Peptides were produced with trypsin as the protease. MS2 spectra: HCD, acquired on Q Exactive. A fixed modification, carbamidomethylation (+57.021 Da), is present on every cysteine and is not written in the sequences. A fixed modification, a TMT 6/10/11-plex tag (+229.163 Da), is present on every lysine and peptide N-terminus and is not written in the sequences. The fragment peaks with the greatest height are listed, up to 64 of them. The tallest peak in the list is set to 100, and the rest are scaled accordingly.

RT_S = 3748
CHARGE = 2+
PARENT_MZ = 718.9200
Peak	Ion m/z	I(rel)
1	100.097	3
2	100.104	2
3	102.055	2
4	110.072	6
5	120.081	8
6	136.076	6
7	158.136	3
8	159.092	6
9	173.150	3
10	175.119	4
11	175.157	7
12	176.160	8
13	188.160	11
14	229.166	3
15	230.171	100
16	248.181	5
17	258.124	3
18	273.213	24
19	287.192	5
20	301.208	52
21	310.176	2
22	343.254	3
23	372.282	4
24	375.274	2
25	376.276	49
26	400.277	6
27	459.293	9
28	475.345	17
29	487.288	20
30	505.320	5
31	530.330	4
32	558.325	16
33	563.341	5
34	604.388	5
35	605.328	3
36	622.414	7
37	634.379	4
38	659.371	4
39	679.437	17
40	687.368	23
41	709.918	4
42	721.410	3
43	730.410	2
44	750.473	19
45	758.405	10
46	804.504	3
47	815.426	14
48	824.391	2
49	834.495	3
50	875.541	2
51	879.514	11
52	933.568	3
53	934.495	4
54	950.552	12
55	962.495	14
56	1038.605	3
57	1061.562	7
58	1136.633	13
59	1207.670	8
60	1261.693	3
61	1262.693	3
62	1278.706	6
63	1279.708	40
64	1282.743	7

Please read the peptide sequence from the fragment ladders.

Precursor: m/z 718.9200; charge: 2+; neutral mass: 1435.825 Da.

Beginning at water plus a proton (19.018), read the y ions from the C-terminus:
y1 376.276: +357.258 = K(+229.16)
y2 475.345: +99.069 = V
y3 622.414: +147.069 = F
y4 679.437: +57.023 = G
y5 750.473: +71.036 = A
y6 879.514: +129.041 = E
y7 950.552: +71.038 = A
y8 1136.633: +186.081 = W
MH+ - last y ion: 300.20 = A with the terminal +229.16

Series: b; read from: N-terminus; start: a proton (1.007):
b1 301.208: +300.201 = A with the terminal +229.16
b2 487.288: +186.080 = W
b3 558.325: +71.037 = A
b4 687.368: +129.043 = E
b5 758.405: +71.037 = A
b6 815.426: +57.021 = G
b7 962.495: +147.069 = F
b8 1061.562: +99.067 = V
Gap from the last b ion to MH+ - H2O: 357.26 = K(+229.16)

The matched peptide reads AWAEAGFVK and has a calculated mass of 1435.823 Da.

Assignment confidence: confident
Fragment annotation:
m/z 102.055: imm(E)
m/z 120.081: imm(F)
m/z 159.092: imm(W)
m/z 230.171: intact tag
m/z 258.124: int(WA)
m/z 273.213: a1
m/z 301.208: b1
m/z 376.276: y1
m/z 459.293: a2
m/z 475.345: y2
m/z 487.288: b2
m/z 530.330: a3
m/z 558.325: b3
m/z 622.414: y3
m/z 659.371: a4
m/z 679.437: y4
m/z 687.368: b4
m/z 709.918: parent-H2O^2
m/z 730.410: a5
m/z 750.473: y5
m/z 758.405: b5
m/z 815.426: b6
m/z 879.514: y6
m/z 934.495: a7
m/z 950.552: y7
m/z 962.495: b7
m/z 1061.562: b8
m/z 1136.633: y8